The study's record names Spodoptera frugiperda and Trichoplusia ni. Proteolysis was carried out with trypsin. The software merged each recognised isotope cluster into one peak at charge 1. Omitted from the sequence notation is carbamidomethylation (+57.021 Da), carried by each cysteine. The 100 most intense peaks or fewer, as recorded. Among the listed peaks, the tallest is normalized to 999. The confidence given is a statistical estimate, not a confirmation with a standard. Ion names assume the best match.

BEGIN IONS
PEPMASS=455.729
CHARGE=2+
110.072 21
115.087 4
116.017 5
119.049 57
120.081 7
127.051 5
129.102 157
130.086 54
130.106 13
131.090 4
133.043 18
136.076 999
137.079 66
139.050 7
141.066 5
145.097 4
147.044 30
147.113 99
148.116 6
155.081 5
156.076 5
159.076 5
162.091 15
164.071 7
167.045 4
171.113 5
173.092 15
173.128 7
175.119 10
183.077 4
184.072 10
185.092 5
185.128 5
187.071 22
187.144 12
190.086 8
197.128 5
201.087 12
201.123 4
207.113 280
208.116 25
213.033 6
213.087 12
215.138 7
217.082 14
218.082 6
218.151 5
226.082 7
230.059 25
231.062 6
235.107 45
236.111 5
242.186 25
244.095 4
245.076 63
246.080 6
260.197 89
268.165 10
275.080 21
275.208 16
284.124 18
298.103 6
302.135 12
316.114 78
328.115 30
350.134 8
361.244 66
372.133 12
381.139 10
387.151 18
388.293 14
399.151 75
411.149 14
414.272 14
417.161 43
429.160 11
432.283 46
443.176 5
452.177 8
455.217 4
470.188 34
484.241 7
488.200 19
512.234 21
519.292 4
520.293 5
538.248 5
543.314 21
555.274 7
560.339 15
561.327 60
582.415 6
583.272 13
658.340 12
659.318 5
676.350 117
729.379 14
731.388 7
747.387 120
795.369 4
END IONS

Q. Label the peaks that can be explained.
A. y1 = 147.113, y2 = 260.197, y3 = 361.244, y4 = 432.283, y5 = 561.327, y6 = 676.350, y7 = 747.387, b2 = 235.107, b3 = 350.134, y1-H2O = 129.102, y1-NH3 = 130.086, y2-H2O = 242.186, y4-H2O = 414.272, y5-H2O = 543.314, y6-H2O = 658.340, y6-NH3 = 659.318, y7-H2O = 729.379, a2 = 207.113, int(AT-CO) = 145.097, int(AT-H2O) = 155.081, int(AD-CO) = 159.076, int(AT) = 173.092, int(EA-H2O) = 183.077, int(AD) = 187.071, int(TL-CO) = 187.144, int(TL-H2O) = 197.128, int(EA) = 201.087, int(TL) = 215.138, int(DE-CO) = 217.082, int(DE) = 245.076, int(EAT-H2O) = 284.124, int(ADE-H2O) = 298.103, int(EAT) = 302.135, int(ADE) = 316.114, int(ADEA) = 387.151, int(DEAT) = 417.161, imm(Y) = 136.076, y1-H2O isotope = 130.106, y1-NH3 isotope = 131.090, imm(Y) isotope = 137.079, y1 isotope = 148.116, a2 isotope = 208.116, b2 isotope = 236.111, int(DE) isotope = 246.080

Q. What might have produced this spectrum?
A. YADEATLK (high)

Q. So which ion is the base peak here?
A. The peak at m/z 136.076 is imm(Y): the immonium ion of tyrosine.

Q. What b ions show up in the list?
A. b2 and b3.

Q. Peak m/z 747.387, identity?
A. What appears at m/z 747.387 is y7, namely the last 7 residues (ADEATLK), charge 1+.